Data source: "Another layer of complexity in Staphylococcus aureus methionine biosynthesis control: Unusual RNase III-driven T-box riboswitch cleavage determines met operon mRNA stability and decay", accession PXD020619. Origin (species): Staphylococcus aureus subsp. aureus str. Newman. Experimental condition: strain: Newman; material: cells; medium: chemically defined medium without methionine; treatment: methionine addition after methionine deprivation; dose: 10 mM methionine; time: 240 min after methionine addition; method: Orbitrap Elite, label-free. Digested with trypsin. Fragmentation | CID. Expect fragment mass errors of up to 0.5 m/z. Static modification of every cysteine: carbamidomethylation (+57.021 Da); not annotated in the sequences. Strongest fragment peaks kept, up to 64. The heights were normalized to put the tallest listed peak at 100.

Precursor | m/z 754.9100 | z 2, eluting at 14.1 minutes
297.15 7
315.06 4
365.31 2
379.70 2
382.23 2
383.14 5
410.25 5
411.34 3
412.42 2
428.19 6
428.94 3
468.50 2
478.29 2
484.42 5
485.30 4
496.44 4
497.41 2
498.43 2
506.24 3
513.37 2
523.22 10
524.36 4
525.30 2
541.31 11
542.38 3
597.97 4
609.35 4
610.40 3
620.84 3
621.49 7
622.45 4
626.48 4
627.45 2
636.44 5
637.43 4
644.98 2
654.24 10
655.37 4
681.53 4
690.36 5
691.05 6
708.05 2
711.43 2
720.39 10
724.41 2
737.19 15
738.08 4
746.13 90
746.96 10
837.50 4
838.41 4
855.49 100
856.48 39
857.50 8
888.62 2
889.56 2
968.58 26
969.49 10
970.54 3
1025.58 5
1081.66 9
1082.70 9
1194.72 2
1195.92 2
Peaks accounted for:
ion	m/z
y3	383.14
y4	484.42
y5	621.49
y6^2+	379.70
y7	855.49
y8	968.58
y9	1081.66
y10	1194.72
y10^2+	597.97
b3	315.06
b5	541.31
b6	654.24
b8	888.62
b9	1025.58
y3-H2O	365.31
y7-H2O	837.50
b3-H2O	297.15
b4-H2O	410.25
b5-H2O	523.22
b6-H2O	636.44
a5	513.37
precursor-H2O^2+	746.13
b5 isotope	542.38
b6 isotope	655.37
y7 isotope	856.48
y8 isotope	969.49
y10 isotope	1195.92
Sequence: EGQILLPHHTHAR
Certainty: almost certain
Chemical formula: C66H105N23O18
Monoisotopic mass: 1507.8008 Da
Precursor error: +3.1 ppm
Cleavages seen: 8 of 12
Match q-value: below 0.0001
From protein: Alanine racemase 2 (alr2, P63482)
Position in protein: 201-213
Species: Staphylococcus aureus
Precursor neutral mass: 1507.805 Da